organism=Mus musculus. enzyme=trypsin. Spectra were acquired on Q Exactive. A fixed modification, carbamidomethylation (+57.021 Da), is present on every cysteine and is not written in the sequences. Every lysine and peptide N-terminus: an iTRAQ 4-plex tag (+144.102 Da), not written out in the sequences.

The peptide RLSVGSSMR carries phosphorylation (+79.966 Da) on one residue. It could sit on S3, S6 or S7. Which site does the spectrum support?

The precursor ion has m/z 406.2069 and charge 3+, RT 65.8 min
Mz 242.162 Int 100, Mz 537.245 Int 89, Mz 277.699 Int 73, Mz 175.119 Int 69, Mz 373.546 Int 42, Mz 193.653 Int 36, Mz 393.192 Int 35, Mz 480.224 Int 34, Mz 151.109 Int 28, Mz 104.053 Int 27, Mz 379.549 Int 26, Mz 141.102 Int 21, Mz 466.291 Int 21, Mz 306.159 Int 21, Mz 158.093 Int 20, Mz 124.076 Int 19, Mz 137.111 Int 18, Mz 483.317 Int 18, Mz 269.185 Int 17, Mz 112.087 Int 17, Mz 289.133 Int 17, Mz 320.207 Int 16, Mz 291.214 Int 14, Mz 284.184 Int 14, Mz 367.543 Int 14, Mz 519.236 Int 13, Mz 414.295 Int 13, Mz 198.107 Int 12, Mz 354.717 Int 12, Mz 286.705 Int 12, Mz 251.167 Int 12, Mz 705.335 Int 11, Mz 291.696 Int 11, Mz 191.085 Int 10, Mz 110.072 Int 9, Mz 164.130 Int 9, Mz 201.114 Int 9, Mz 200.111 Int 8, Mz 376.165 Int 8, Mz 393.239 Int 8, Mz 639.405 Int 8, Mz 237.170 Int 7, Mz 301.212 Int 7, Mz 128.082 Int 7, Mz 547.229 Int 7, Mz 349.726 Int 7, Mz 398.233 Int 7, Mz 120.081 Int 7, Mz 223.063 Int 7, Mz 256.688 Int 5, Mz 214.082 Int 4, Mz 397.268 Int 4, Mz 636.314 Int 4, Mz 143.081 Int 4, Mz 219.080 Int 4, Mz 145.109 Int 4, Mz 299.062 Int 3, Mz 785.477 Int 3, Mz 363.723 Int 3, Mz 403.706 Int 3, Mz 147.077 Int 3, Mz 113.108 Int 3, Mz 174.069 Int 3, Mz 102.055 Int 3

Site: S3. Peptide: RLS[Phospho]VGSSMR. Agreement with y4 at 480.224, y5 at 537.245 and y6 at 636.314 is found for S3 but not for S6. A fit to y3 at 393.192, y4 at 480.224 and y5 at 537.245 is obtained with S3 and not with S7.

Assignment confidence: 0.99
Assignments:
104.053 → immonium M
112.087 → immonium R-17
145.109 → cleaved tag
151.109 → b1^2
158.093 → y1-17
175.119 → y1
191.085 → int SM-28
219.080 → int SM
242.162 → b3-98^2
289.133 → y2-17
291.696 → b4-98^2
301.212 → b1
306.159 → y2
320.207 → b5-98^2
363.723 → b6-98^2
373.546 → prec-98^3
376.165 → y3-17
393.192 → y3
397.268 → b2-17
403.706 → b6-18^2
414.295 → b2
480.224 → y4
483.317 → b3-98
519.236 → y5-18
537.245 → y5
636.314 → y6
639.405 → b5-98
705.335 → y7-98